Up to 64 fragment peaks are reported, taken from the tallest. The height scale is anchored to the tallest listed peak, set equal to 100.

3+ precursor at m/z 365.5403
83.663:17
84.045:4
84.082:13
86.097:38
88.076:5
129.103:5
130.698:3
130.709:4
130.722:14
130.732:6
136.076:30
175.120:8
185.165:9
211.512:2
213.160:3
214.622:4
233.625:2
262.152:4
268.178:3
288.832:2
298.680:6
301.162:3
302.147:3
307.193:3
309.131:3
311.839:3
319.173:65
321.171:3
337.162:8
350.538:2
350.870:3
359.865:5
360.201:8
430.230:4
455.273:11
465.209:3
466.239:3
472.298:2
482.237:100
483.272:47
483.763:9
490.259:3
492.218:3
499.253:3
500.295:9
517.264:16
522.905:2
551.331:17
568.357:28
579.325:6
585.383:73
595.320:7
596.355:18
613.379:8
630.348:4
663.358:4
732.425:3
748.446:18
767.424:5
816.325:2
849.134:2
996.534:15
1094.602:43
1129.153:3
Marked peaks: 175.120 (y1 +R); 262.152 (y2 +S); 319.173 (y3 +G); 482.237 (y4 +Y); 595.320 (y5 +I); 483.763 (y8++ +RSQ); 500.295 (b4); 613.379 (b5 +I); 307.193 (b5++); 301.162 (y3-H2O); 302.147 (y3-NH3); 465.209 (y4-NH3); 268.178 (b2-NH3); 483.272 (b4-NH3); 596.355 (b5-NH3); 298.680 (b5-NH3++); 472.298 (a4); 585.383 (a5); 359.865 (prec-NH3+++); 1094.602 (prec); 84.045 (immonium Q-NH3); 84.082 (immonium K-NH3); 86.097 (immonium L/I); 136.076 (immonium Y)
Shortlist:
- KRSQIYGSR 99%
Formula: C46H79N17O14
Calculated monoisotopic mass: 1093.5992 Da
Mass error: -0.2 ppm
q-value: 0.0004
Precursor neutral mass: 1093.599 Da
Order not fixed by the main ion series: R2-Q4

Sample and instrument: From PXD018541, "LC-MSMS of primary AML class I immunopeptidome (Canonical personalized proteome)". Organism: Homo sapiens. Conditions of this sample: material: xenograft tumor from NSG mouse; clinical group: acute myeloid leukemia; extract: MHC class I peptides. No protease step here; the peptides were measured undigested. Instrument for these spectra: Q Exactive HF.